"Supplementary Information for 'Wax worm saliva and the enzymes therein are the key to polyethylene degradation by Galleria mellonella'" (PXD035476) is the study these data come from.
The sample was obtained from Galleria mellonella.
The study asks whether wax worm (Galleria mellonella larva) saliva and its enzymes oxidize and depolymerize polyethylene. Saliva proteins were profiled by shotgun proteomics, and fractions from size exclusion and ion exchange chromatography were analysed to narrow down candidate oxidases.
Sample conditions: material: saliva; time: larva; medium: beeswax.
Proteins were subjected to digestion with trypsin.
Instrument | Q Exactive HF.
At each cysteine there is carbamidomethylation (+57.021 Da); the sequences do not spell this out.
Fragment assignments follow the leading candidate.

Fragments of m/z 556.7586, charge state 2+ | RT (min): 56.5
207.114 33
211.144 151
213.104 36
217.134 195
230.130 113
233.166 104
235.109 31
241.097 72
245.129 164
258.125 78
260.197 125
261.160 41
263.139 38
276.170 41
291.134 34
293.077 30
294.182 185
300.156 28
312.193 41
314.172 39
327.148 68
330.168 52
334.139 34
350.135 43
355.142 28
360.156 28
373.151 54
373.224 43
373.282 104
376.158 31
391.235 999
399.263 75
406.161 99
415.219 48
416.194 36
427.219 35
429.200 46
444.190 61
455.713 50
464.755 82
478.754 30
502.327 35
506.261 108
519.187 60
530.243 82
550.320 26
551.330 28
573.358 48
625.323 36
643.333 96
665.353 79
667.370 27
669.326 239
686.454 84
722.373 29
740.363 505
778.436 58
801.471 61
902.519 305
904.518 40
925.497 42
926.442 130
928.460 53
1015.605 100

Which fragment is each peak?
y2 +FK at 294.182, y3 +P at 391.235, y4 +D at 506.261, y5 +Y at 669.326, y6 +A at 740.363, y7 +W at 926.442, b3 +DAW at 373.151, b4 +A at 444.190, y2-H2O at 276.170, y3-H2O at 373.224, b3-H2O at 355.142, a4 at 416.194, internal AYD at 350.135, internal DPF at 360.156

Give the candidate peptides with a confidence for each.
DAWAYDPFK
Conf.: confident, 99%

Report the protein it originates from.
apyrase (Apl, A0A3G1T1Q5), residues 437 to 445; number of other genes with the same peptide: 1.

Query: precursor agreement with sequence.
The calculated value is m/z 556.7560, and the resulting error is +4.7 ppm.

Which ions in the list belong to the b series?
b3 and b4.